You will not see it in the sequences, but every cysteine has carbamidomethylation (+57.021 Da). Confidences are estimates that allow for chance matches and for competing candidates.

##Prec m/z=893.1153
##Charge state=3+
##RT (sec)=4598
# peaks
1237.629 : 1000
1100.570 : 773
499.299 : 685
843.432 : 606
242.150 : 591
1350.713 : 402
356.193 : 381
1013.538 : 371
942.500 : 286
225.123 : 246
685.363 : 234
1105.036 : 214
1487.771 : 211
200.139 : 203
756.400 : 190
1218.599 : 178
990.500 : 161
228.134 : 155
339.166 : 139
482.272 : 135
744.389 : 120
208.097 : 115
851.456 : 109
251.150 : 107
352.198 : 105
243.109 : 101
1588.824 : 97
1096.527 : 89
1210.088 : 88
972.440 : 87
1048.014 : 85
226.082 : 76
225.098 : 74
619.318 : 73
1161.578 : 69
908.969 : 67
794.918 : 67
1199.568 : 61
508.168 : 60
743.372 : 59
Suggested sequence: LQNLNDYDLTHLHSAVSAGEPLNR
Probability correct: 99%
Lower-ranked matches: none
Molecular formula: C115H181N35O39
Calculated mass: 2676.3256 Da
Measured neutral mass: 2676.324 Da
Residues whose order the peaks leave open: L1-Q2, G19-E20, P21-R24
Fragment matches: 200.14 = int. NL-CO; 225.10 = int. HS; 225.12 = b(2)-NH3; 228.13 = int. NL; 242.15 = b(2); 243.11 = int. QN; 251.15 = int. HL; 339.17 = b(3)-NH3; 352.20 = int. LTH; 356.19 = b(3); 482.27 = y(4)-NH3; 499.30 = y(4); 508.17 = int. NDYD; 619.32 = y(12)++; 685.36 = y(6); 744.39 = y(14)++; 756.40 = y(7); 794.92 = y(15)++; 843.43 = y(8); 851.46 = y(16)++; 908.97 = y(17)++; 942.50 = y(9); 990.50 = y(18)++; 1013.54 = y(10); 1048.01 = y(19)++; 1096.53 = y(20)-NH3++; 1100.57 = y(11); 1105.04 = y(20)++; 1161.58 = y(21)++; 1210.09 = y(22)-NH3++; 1218.60 = y(22)++; 1237.63 = y(12); 1350.71 = y(13); 1487.77 = y(14); 1588.82 = y(15)

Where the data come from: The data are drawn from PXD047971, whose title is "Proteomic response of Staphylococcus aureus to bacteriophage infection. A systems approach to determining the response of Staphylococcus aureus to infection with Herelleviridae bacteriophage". The specimen is from Staphylococcus aureus. Experimental condition: strain: SA191REV (sequence type 239); material: cells; medium: LB. The sample was digested using trypsin. Instrument | Q Exactive HF.